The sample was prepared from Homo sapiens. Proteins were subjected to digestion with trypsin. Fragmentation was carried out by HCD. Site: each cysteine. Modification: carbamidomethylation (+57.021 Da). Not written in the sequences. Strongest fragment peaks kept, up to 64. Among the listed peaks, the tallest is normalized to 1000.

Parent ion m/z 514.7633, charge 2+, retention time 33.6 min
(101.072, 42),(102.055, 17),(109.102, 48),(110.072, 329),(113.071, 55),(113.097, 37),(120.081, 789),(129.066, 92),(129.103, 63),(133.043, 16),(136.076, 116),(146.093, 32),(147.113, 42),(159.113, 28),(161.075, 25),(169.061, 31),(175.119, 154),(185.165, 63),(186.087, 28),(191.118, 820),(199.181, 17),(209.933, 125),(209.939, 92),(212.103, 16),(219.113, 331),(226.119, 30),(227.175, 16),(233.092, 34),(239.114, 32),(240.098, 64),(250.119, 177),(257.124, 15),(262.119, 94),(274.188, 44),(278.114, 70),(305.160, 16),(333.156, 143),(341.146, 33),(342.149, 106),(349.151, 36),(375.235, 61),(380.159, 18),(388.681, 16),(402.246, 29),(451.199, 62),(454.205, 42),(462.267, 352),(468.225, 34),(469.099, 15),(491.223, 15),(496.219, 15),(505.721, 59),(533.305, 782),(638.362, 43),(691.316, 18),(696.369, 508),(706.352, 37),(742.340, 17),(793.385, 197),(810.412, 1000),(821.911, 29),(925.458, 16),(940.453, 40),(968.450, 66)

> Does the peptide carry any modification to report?
None to report.

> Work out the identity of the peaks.
ion	m/z
y1 +R	175.119
y3 +SI	375.235
y4 +S	462.267
y5 +A	533.305
y6 +Y	696.369
y7 +N	810.412
b2 +AF	219.113
b3 +N	333.156
b4 +Y	496.219
y7-17	793.385
y8-17	940.453
a2	191.118
a3	305.160
a4	468.225
int(NY-28)	250.119
int(FN)	262.119
int(NY)	278.114
int(NYA)	349.151
Imm-F	120.081
Imm-Y	136.076

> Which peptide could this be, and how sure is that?
  AFNYASSIR - 0.99

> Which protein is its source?
Zinc finger protein 564 (ZNF564, Q8TBZ8), residues 485 to 493.

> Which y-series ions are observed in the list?
y1, y3, y4, y5, y6 and y7.